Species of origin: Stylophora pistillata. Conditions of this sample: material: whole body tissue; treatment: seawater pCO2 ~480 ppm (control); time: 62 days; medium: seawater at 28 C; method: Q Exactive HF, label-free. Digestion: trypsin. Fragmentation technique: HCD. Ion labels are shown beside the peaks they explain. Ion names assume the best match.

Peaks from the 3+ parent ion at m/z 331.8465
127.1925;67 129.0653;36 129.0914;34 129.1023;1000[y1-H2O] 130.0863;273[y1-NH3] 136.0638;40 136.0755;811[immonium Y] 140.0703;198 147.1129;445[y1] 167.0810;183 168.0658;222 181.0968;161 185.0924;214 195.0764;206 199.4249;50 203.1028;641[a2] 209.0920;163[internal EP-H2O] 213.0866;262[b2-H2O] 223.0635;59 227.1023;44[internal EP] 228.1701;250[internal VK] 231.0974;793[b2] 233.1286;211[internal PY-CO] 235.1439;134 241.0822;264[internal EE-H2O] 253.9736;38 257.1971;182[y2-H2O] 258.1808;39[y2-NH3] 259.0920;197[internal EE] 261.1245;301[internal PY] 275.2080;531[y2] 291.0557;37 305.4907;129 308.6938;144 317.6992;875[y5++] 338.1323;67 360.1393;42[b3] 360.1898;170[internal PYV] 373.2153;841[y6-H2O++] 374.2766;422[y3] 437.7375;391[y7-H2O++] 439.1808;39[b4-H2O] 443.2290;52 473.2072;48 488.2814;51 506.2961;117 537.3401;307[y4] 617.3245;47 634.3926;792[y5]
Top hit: TEEPYVKK (99%)
Modifications: none | Formula: C45H72N10O15 | Intensity explained: 82% | Backbone bonds with an ion: 6 of 7 | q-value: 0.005 | Source protein: Cytochrome c oxidase subunit 4 isoform 2, mitochondrial (COX4I2, A0A2B4RX66) | Position in protein: 80-87 | Protein's organism: Stylophora pistillata | Residues whose order the peaks leave open: T1-E2